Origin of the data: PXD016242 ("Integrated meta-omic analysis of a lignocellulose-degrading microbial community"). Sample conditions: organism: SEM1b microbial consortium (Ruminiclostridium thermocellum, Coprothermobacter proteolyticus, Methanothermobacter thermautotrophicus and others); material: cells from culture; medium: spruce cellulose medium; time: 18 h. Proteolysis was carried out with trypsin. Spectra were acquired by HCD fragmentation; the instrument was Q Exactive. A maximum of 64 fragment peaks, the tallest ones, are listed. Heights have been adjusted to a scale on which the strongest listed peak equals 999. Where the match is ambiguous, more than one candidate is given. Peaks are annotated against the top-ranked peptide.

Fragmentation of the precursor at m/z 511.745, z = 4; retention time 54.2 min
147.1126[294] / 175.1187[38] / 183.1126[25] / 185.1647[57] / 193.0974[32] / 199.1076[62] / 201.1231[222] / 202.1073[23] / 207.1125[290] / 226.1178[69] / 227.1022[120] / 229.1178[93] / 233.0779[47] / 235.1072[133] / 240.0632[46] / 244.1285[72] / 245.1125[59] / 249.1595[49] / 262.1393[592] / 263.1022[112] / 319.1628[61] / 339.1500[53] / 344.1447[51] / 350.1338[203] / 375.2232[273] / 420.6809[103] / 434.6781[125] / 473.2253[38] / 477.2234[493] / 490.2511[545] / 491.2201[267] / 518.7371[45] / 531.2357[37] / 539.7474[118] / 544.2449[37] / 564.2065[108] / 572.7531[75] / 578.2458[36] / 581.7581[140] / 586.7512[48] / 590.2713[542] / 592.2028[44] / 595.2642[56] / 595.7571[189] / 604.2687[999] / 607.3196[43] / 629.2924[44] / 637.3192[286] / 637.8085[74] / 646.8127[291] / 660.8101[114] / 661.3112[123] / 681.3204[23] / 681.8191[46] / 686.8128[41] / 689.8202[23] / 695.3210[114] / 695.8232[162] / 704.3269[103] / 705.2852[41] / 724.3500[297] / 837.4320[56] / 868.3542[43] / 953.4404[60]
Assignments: y1 at 147.1126; y2-18 at 244.1285; y2-17 at 245.1125; y2 at 262.1393; y5^2+ at 319.1628; internal DID at 344.1447; internal SFD at 350.1338; y3 at 375.2232; y4-17 at 473.2253; y4 at 490.2511; a6 at 564.2065; b6 at 592.2028; y5 at 637.3192; b7 at 705.2852; y6 at 724.3500; y7 at 837.4320; b8 at 868.3542
Match: GNGPDLIYLPELSFDIDK and a calcium ion in place of two protons (+37.947 Da), position not fixed by the fragments
Reliability: high
Protein match: Pyrophosphate--fructose 6-phosphate 1-phosphotransferase (pfp, A3DCA6) | Residues: 207-224 | Taxon: Acetivibrio thermocellus | Measured neutral mass: 2042.951 Da